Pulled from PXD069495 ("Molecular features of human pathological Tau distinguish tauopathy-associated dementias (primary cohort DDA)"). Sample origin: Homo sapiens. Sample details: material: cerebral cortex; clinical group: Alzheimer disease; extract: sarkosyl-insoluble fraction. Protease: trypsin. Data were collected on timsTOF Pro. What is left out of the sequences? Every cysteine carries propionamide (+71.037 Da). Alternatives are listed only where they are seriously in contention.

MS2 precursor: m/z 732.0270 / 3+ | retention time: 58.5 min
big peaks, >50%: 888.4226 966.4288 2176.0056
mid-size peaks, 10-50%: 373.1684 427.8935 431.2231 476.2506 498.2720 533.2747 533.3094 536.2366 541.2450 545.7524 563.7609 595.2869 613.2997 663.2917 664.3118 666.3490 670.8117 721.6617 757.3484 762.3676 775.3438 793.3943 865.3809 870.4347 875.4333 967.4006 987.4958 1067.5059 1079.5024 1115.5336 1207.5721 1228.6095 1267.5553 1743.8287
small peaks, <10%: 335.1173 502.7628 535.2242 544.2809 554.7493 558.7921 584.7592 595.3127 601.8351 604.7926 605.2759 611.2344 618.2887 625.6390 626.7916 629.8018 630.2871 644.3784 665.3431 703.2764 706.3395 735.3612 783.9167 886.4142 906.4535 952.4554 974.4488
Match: KACNDATLVQITSNMDSVGR
Conf.: 90%
Bonds covered: 8 of 19; Neutral mass: 2193.059 Da; Residues whose order the peaks leave open: K1-T7, S13-N14, D16-R20
What each peak is:
966.43 y9
888.42 b8
775.34 b7
865.38 y8
1207.57 y11
1079.50 y10
1115.53 b10
987.50 b9
533.27 y5
595.29 y11-H2O^2
664.31 y6
665.34 b12^2